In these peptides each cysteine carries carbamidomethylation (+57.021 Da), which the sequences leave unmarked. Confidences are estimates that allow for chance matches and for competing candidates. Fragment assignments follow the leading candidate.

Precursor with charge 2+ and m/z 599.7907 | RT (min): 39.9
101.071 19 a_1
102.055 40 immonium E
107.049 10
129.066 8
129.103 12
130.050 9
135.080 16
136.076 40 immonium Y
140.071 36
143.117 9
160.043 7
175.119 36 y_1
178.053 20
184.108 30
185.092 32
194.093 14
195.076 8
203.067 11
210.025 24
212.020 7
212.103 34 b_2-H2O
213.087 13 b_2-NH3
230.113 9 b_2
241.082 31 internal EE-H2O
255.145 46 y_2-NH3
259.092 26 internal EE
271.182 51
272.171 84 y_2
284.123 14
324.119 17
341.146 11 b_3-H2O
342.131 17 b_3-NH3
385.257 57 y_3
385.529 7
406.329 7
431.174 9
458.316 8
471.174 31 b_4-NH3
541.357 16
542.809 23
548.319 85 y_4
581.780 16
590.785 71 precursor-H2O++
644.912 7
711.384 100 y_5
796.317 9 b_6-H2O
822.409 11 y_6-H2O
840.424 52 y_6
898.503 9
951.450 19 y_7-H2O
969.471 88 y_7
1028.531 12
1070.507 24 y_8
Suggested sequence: QTEEYYLPR
Confidence in the match: 99%
Molecular formula: C54H79N13O18
Theoretical neutral mass: 1197.5666 Da
Residues the ladder does not order: none

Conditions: Proteins were cut into peptides with trypsin. Instrument: Q Exactive (fragmentation by HCD).